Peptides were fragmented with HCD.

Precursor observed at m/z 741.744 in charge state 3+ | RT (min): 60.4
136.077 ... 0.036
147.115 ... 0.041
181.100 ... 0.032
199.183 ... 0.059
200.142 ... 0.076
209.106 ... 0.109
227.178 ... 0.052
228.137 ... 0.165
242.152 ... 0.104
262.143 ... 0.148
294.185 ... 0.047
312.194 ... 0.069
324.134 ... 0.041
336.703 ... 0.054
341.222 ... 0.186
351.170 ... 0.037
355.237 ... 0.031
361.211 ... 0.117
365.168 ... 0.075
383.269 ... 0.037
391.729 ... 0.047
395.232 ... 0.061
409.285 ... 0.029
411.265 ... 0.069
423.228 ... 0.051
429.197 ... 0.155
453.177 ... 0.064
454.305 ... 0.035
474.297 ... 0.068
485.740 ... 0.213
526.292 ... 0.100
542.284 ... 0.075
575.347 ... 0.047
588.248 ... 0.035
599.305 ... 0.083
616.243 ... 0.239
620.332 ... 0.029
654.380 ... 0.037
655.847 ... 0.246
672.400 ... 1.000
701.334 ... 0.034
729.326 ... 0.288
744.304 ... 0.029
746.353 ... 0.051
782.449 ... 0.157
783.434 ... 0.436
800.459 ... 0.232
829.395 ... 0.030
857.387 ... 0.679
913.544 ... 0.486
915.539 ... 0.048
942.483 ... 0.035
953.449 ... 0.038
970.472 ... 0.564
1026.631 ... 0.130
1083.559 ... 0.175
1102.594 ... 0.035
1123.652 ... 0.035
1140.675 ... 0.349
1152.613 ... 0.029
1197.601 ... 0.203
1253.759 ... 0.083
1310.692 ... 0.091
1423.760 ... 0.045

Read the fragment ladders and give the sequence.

The 3+ precursor at m/z 741.744 corresponds to a neutral mass of 2222.210 Da.

The y series is read from the C-terminus and starts from water plus a proton (19.018):
y1 147.115: +128.097 = K
y2 262.143: +115.028 = D
y3 361.211: +99.068 = V
y4 474.297: +113.086 = L/I
y5 575.347: +101.050 = T
y6 672.400: +97.053 = P
y7 800.459: +128.059 = Q
y8 913.544: +113.085 = L/I
y9 1026.631: +113.087 = L/I
y10 1140.675: +114.044 = N
y11 1253.759: +113.084 = L/I
MH+ - last y ion: 969.46 = an open gap

Reading from the N-terminal end, the b series starts at a proton (1.007):
b2 209.106: +208.099 = tentatively A + H, order unknown
b3 324.134: +115.028 = D
b4 453.177: +129.043 = E
b5 616.243: +163.066 = Y
b6 729.326: +113.083 = L/I
b7 857.387: +128.061 = Q
b8 970.472: +113.085 = L/I
b9 1083.559: +113.087 = L/I
b10 1197.601: +114.042 = N
b11 1310.692: +113.091 = L/I
b12 1423.760: +113.068 = L/I

That gives (208.099 Da)DEYLQLLNLLQPTLVDK; these steps do not settle the rest. Leu and Ile weigh the same, so both are written L.

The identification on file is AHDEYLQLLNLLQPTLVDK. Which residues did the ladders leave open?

208.099: AH, 208.096 by calculation
Total: 2222.195 Da calculated, 2222.210 Da from the precursor.

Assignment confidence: 0.99
What each peak is:
136.077 → Y immonium
147.115 → y1
199.183 → internal-LL-CO
200.142 → internal-LN-CO
209.106 → b2
227.178 → internal-LL
228.137 → internal-LN
242.152 → internal-LQ
262.143 → y2
294.185 → internal-PTL-H2O
312.194 → internal-PTL
324.134 → b3
336.703 → y6 2+
341.222 → internal-LLN
355.237 → internal-LQL
361.211 → y3
365.168 → b6 2+
391.729 → y7-H2O 2+
411.265 → internal-PTLV
429.197 → b7 2+
453.177 → b4
454.305 → internal-LLNL
474.297 → y4
485.740 → b8 2+
526.292 → internal-PTLVD
542.284 → b9 2+
575.347 → y5
588.248 → a5
599.305 → b10 2+
616.243 → b5
655.847 → b11 2+
672.400 → y6
701.334 → a6
729.326 → b6
782.449 → y7-H2O
783.434 → y7-NH3
800.459 → y7
829.395 → a7
857.387 → b7
913.544 → y8
942.483 → a8
953.449 → b8-NH3
970.472 → b8
1026.631 → y9
1083.559 → b9
1123.652 → y10-NH3
1140.675 → y10
1197.601 → b10
1253.759 → y11
1310.692 → b11
1423.760 → b12